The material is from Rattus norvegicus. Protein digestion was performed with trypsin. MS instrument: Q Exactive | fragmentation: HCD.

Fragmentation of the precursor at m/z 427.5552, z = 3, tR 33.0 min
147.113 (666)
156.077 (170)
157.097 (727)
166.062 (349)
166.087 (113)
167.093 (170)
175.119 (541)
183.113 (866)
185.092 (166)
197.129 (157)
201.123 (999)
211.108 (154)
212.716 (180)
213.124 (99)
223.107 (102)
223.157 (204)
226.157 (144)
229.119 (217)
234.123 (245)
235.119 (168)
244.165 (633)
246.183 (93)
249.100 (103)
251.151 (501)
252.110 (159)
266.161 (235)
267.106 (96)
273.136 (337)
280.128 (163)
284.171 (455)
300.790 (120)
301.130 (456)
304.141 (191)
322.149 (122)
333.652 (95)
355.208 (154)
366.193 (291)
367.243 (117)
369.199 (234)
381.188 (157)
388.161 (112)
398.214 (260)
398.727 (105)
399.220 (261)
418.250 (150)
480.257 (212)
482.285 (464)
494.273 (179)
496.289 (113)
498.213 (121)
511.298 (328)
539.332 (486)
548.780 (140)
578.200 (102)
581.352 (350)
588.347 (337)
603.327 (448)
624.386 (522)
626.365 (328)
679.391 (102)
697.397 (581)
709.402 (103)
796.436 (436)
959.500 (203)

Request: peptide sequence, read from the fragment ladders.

Precursor m/z 427.5552, charge 3+, neutral mass 1279.644 Da.

y-ion ladder, read starting at the C-terminus, from H2O plus a proton (19.018):
y1 175.119: +156.101 = R
y2 369.199: +194.080 = H(+57.02)
y3 482.285: +113.086 = L/I
y4 581.352: +99.067 = V
y5 709.402: +128.050 = Q
y6 796.436: +87.034 = S
y7 959.500: +163.064 = Y
The last y ion falls 321.15 short of MH+, which corresponds to a stretch that the mass alone does not identify

b series, reading in from the N-terminus, initial value a proton (1.007):
b2 185.092: +184.085 = a gap that could be P + S
b3 322.149: +137.057 = H

What the steps support is {184.085}HYSQVLH(+57.02)R; they leave the rest open. I and L are not distinguished.

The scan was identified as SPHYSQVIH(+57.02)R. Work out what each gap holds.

Gap 184.085 -> SP (184.085)
The whole peptide comes to 1279.642 Da, against 1279.644 measured.

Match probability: 90%
Marked peaks:
y1+	175.119
y2+	369.199
y3+	482.285
y4+	581.352
y5+	709.402
y5++	355.208
y6+	796.436
y6++	398.727
y7+	959.500
y7++	480.257
y8++	548.780
y8+++	366.193
b2+	185.092
b3+	322.149
b3-H2O+	304.141
a2+	157.097
int(HYS)	388.161